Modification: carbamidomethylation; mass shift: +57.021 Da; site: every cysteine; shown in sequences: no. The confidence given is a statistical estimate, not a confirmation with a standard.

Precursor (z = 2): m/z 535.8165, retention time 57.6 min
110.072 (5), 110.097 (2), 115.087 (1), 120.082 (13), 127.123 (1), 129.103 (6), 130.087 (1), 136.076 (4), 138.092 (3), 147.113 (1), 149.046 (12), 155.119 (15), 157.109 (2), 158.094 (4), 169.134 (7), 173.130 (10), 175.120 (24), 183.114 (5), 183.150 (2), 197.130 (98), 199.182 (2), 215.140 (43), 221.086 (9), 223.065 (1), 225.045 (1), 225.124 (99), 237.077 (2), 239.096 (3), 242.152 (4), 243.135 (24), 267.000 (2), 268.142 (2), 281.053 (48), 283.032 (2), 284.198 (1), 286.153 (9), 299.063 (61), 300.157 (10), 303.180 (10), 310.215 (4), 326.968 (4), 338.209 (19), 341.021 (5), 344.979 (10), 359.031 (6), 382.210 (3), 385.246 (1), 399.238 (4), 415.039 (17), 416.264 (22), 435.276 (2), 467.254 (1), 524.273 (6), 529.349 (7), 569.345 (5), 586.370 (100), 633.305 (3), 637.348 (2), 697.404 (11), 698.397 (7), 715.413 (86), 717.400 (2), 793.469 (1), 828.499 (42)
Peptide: [Acetyl]-SLLEGLLQR
Conf.: 0.99
Lower-ranked matches: none
Calculated mass: 1069.6132 Da
Precursor error: +4.9 ppm
Share of listed intensity explained: 58%
Precursor neutral mass: 1069.618 Da
Residues the ladder does not order: S1-L2
Peak annotations: 157.109 = y_1-H2O, 158.094 = y_1-NH3, 175.120 = y_1, 215.140 = a_2, 225.124 = b_2-H2O, 242.152 = int. LQ, 243.135 = b_2, 284.198 = int. GLL, 286.153 = y_2-NH3, 300.157 = int. LEG, 303.180 = y_2, 338.209 = b_3-H2O, 399.238 = y_3-NH3, 416.264 = y_3, 467.254 = b_4-H2O, 524.273 = b_5-H2O, 529.349 = y_4, 569.345 = y_5-NH3, 586.370 = y_5, 697.404 = y_6-H2O, 715.413 = y_6, 828.499 = y_7

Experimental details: Organism of origin: Homo sapiens. Protein cleavage by trypsin. Fragmentation used: HCD.